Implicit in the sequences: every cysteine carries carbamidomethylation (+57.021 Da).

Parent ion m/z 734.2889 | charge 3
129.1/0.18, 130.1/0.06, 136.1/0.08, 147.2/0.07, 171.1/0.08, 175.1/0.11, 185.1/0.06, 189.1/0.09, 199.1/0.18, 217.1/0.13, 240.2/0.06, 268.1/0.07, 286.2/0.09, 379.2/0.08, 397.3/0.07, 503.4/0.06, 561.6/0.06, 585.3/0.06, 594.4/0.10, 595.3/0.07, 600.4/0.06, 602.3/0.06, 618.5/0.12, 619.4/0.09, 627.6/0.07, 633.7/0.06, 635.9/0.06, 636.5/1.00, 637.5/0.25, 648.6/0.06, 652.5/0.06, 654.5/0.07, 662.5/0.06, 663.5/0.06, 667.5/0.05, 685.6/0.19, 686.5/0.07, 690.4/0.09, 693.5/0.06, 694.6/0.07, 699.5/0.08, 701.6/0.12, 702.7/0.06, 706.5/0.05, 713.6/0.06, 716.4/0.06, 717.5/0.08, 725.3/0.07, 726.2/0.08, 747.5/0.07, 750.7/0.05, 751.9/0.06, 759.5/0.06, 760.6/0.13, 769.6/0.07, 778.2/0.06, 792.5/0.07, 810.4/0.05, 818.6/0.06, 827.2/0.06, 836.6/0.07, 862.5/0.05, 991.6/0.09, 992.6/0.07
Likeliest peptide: unassigned
Precursor neutral mass: 2199.845 Da

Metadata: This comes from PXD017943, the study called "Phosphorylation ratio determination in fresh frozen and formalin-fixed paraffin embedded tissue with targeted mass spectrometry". The sample was sourced from Homo sapiens. The sample: material: fresh frozen brain tissue; clinical group: normal brain. Instrument of acquisition: Orbitrap Fusion Lumos. Fragments were measured at unit resolution, so match them within 0.5 m/z.